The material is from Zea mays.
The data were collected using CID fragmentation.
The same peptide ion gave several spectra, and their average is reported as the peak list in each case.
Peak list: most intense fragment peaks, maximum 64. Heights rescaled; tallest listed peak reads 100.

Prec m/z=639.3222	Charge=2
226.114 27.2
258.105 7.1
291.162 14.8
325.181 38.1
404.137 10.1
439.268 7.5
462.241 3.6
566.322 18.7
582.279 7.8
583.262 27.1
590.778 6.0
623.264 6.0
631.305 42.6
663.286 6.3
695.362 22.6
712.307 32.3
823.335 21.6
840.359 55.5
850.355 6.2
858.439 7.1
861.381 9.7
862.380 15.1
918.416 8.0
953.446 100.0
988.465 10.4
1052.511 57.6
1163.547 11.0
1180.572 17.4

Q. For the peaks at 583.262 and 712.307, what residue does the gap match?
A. The peaks are 129.045 apart, matching glutamate (E) with residue mass 129.043.

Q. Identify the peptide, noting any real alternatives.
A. PQVIQEYESGK - high, 99%

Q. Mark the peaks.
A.
226.114: b2+
258.105: QE internal
291.162: y3+
325.181: b3+
566.322: b5+
582.279: y10-NH3++
583.262: y5+
590.778: y10++
695.362: b6+
712.307: y6+
823.335: y7-NH3+
840.359: y7+
858.439: b7+
953.446: y8+
1052.511: y9+
1163.547: y10-NH3+
1180.572: y10+

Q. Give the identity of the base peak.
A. The ion at m/z 953.446 is y8+, corresponding to the last 8 residues (IQEYESGK), charge 1+.

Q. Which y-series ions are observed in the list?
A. y3, y5, y6, y7, y8, y9 and y10.

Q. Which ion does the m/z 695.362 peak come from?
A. For m/z 695.362, the assignment is b6+: the first 6 residues (PQVIQE), charge 1+.

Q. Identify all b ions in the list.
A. b2, b3, b5, b6 and b7.